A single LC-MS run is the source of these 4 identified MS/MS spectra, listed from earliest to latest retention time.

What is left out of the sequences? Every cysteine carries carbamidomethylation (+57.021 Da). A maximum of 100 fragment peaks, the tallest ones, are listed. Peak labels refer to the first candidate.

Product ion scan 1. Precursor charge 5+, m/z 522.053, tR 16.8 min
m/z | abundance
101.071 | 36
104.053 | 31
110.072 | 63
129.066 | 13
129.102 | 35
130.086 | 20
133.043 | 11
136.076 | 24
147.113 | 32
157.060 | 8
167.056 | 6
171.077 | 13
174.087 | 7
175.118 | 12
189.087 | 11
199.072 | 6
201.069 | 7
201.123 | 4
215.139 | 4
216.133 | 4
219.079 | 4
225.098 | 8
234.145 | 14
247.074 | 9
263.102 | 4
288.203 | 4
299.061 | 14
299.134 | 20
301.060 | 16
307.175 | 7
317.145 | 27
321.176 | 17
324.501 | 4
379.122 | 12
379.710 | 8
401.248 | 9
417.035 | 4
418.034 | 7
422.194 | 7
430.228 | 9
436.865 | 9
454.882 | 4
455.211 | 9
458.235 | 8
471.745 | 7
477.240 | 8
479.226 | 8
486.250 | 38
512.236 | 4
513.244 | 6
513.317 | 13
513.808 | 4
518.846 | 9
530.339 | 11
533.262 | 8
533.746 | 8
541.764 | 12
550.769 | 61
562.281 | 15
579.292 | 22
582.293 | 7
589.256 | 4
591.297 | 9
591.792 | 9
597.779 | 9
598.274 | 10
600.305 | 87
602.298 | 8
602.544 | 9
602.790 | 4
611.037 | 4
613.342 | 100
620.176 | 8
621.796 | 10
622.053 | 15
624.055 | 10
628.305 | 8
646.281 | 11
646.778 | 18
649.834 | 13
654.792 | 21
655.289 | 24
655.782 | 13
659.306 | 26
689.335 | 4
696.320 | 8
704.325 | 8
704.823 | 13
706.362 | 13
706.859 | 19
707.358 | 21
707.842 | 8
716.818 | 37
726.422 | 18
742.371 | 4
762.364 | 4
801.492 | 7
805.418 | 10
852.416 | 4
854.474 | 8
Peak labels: 101.071 [imm Q], 110.072 [imm H], 129.102 [y(1)-H2O+], 130.086 [y(1)-NH3+], 136.076 [imm Y], 147.113 [y(1)+], 174.087 [a(2)+], 216.133 [y(2)-H2O+], 225.098 [b(4)-H2O++], 234.145 [y(2)+], 321.176 [y(3)+], 324.501 [y(8)+++], 436.865 [b(11)+++], 458.235 [y(4)+], 477.240 [y(8)-H2O++], 486.250 [y(8)++], 533.746 [b(9)++], 541.764 [y(9)-H2O++], 550.769 [y(9)++], 589.256 [b(10)-NH3++], 591.297 [y(10)-H2O++], 591.792 [y(10)-NH3++], 597.779 [b(10)++], 600.305 [y(10)++], 646.281 [b(11)-NH3++], 646.778 [b(11)-NH3++ M+1], 649.834 [y(11)++], 654.792 [b(11)++], 655.289 [b(11)++ M+1], 704.325 [b(12)++], 704.823 [b(12)++ M+1], 706.859 [y(12)++], 707.358 [y(12)++ M+1], 762.364 [y(13)-NH3++], 852.416 [y(14)++]
Shortlist:
- NSHQNKGHYQNVVEVREEHSSK (confident, 99%)

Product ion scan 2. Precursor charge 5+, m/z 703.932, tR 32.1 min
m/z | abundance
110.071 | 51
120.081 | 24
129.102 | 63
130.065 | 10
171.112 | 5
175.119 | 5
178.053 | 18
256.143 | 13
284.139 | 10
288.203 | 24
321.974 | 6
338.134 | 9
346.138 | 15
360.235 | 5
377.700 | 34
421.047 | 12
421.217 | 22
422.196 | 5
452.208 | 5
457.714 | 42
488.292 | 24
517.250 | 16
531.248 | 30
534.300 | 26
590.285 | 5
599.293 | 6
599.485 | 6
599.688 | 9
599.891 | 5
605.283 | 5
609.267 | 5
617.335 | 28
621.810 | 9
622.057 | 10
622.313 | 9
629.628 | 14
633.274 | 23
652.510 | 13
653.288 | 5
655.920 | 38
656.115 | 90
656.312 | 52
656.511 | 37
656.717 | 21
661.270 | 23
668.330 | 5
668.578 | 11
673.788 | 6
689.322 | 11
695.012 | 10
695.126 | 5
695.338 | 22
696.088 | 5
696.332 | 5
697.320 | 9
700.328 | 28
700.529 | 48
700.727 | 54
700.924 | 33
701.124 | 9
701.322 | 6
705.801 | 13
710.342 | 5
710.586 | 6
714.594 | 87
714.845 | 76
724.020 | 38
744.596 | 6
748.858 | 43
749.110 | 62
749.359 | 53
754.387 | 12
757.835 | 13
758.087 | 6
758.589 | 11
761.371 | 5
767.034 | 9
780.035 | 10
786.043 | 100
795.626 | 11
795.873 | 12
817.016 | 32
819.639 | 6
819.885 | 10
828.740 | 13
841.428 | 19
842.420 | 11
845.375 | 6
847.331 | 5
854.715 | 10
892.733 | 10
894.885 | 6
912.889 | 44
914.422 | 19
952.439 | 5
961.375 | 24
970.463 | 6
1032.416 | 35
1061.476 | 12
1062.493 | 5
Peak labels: 110.071 [imm H], 175.119 [y(1)+], 338.134 [b(3)+], 360.235 [y(3)+], 377.700 [y(6)++], 421.217 [y(7)++], 488.292 [y(4)+], 534.300 [y(9)++], 609.267 [b(11)++], 617.335 [y(5)+], 633.274 [a(5)+], 661.270 [b(5)+], 673.788 [b(12)++], 695.012 [y(18)+++], 700.328 [precursor-H2O^5], 700.529 [precursor-NH3^5], 700.727 [precursor-NH3^5 M+1], 700.924 [precursor-NH3^5 M+2], 701.124 [precursor-NH3^5 M+3], 724.020 [y(19)+++], 754.387 [y(6)+], 767.034 [y(20)+++], 786.043 [y(21)+++], 817.016 [b(22)+++], 828.740 [y(22)+++], 841.428 [y(7)+], 847.331 [b(7)+], 854.715 [b(23)+++], 894.885 [b(17)-H2O++], 961.375 [b(8)+], 1032.416 [b(9)+]
Shortlist:
- [Gln->pyro-Glu]-QEPWHGENAKGESGQSTNREQDLLSHEQKGR (confident, 99%)

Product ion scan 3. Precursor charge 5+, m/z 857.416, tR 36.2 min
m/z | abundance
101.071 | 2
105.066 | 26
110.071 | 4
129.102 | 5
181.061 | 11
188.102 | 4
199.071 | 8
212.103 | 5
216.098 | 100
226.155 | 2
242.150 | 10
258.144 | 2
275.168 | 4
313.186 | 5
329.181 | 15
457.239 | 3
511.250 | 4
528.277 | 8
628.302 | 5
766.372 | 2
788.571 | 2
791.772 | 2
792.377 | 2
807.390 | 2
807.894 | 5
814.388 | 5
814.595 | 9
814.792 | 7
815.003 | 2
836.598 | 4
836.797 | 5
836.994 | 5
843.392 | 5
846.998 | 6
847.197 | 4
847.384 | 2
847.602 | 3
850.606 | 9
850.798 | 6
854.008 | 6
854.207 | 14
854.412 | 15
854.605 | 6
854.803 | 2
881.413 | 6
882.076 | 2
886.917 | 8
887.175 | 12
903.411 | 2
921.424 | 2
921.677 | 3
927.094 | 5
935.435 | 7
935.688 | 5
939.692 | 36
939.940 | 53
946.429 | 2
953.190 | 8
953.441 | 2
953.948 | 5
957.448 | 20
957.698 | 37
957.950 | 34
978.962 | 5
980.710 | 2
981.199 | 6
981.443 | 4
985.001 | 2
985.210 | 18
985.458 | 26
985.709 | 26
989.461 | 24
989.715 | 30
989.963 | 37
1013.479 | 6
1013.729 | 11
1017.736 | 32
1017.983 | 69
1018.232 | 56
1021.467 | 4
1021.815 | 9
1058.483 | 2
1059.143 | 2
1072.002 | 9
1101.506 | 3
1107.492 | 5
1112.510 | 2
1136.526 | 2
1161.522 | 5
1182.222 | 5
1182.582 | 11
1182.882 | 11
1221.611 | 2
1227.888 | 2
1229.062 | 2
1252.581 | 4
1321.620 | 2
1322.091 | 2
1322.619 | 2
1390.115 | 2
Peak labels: 101.071 [imm Q], 110.071 [imm H], 129.102 [y(1)-H2O+], 188.102 [a(2)+], 199.071 [b(2)-NH3+], 216.098 [b(2)+], 258.144 [y(2)-NH3+], 275.168 [y(2)+], 329.181 [b(3)+], 457.239 [b(4)+], 511.250 [b(5)-NH3+], 528.277 [b(5)+], 628.302 [y(5)+], 791.772 [y(35)^5], 814.388 [y(36)^5], 814.595 [y(36)^5 M+1], 814.792 [y(36)^5 M+2], 854.008 [precursor-NH3^5], 854.207 [precursor-NH3^5 M+1], 854.412 [precursor-NH3^5 M+2], 854.605 [precursor-NH3^5 M+3], 881.413 [y(24)+++], 927.094 [y(25)+++], 935.435 [y(16)++], 978.962 [y(17)++], 1021.467 [y(27)+++], 1072.002 [y(19)++], 1182.222 [y(31)+++], 1221.611 [b(11)+], 1252.581 [y(33)+++], 1321.620 [y(24)++]
Shortlist:
- SQIQAPNPKQEPWHGENAKGESGQSTNREQDLLSHEQK (fairly confident, 90%)

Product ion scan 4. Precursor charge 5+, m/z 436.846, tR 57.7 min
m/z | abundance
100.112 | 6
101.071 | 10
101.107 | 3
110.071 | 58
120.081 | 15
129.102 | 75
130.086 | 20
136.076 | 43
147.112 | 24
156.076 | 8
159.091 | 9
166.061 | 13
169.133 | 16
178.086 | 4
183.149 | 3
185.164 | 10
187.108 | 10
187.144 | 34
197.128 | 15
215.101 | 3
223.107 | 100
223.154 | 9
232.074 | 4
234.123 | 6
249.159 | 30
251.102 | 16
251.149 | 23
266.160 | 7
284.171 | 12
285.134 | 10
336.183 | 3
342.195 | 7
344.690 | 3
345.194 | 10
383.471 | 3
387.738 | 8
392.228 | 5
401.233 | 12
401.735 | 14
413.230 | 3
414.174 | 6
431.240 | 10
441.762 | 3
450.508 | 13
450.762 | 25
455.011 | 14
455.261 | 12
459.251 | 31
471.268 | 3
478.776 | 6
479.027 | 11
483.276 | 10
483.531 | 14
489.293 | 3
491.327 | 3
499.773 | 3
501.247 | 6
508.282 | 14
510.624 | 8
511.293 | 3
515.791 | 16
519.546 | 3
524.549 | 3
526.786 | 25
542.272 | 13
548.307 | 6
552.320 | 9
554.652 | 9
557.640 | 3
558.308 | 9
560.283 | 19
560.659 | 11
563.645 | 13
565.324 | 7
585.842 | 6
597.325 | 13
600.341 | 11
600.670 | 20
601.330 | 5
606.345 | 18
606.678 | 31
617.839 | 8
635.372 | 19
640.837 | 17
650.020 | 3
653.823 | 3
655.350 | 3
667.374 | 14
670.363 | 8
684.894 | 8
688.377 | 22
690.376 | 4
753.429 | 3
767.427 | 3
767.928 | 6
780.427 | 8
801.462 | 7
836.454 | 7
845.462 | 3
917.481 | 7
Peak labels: 101.071 [imm Q], 101.107 [imm K], 110.071 [imm H], 120.081 [imm F], 129.102 [y(1)-H2O+], 130.086 [y(1)-NH3+], 136.076 [imm Y], 147.112 [y(1)+], 187.108 [int DV-CO], 215.101 [int DV], 223.107 [a(2)+], 223.154 [int IH-CO], 251.102 [b(2)+], 251.149 [int IH], 266.160 [y(2)-H2O+], 284.171 [y(2)+], 285.134 [int FH], 336.183 [y(5)-NH3++], 344.690 [y(5)++], 392.228 [y(6)-H2O++], 401.233 [y(6)++], 413.230 [y(3)-H2O+], 414.174 [int EFH], 431.240 [y(3)+], 441.762 [y(7)-H2O++], 450.762 [y(7)++], 499.773 [y(8)-NH3++], 501.247 [b(4)+], 508.282 [y(8)++], 526.786 [b(9)++], 542.272 [y(4)-H2O+], 560.283 [y(4)+], 560.659 [y(14)+++], 606.345 [y(15)+++], 606.678 [y(15)+++ M+1], 640.837 [b(11)++], 670.363 [y(5)-H2O+], 688.377 [y(5)+], 690.376 [b(12)++], 801.462 [y(6)+]
Shortlist:
- SYIHIRPGQLDVLKEFHK (confident, 99%)

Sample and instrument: Derived from Homo sapiens. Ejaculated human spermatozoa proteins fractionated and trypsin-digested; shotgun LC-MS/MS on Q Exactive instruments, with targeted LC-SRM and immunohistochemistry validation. Experimental condition: material: ejaculated spermatozoa. Protease used: trypsin. Precursor fragmentation: HCD.